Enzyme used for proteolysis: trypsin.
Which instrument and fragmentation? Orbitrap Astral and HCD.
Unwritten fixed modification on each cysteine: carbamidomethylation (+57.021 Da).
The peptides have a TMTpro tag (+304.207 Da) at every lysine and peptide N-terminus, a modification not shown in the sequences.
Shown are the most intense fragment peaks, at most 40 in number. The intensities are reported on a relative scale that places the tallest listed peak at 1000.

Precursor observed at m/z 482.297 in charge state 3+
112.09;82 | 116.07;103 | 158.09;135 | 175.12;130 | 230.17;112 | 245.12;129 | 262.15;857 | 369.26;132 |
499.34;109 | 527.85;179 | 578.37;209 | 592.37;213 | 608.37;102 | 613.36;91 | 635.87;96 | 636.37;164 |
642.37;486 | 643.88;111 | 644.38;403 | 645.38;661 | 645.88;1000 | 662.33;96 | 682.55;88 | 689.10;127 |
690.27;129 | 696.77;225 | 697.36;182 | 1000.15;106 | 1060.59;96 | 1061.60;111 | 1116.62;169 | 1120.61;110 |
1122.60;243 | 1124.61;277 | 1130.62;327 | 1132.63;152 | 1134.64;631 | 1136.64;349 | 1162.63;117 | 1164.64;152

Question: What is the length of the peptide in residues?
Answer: Number of residues: 7.

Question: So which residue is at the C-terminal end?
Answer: R, that is, arginine.

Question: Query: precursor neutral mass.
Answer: By the relation M = (m/z − 1.00728) × 3, M is 1443.869 Da.

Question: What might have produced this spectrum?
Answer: KLFGESR
Estimated confidence: very high
Next best: none close

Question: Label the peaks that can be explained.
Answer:
| m/z | ion |
|---|---|
| 112.09 | Imm-R-NH3 |
| 158.09 | y1-NH3 |
| 175.12 | y1 |
| 245.12 | y2-NH3 |
| 262.15 | y2 |
| 369.26 | b1^2 |
| 499.34 | b3^2 |
| 527.85 | b4^2 |
| 592.37 | b5^2 |

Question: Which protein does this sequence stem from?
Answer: Laminin subunit alpha-2 (LAMA2, P24043), residues 1756 to 1762.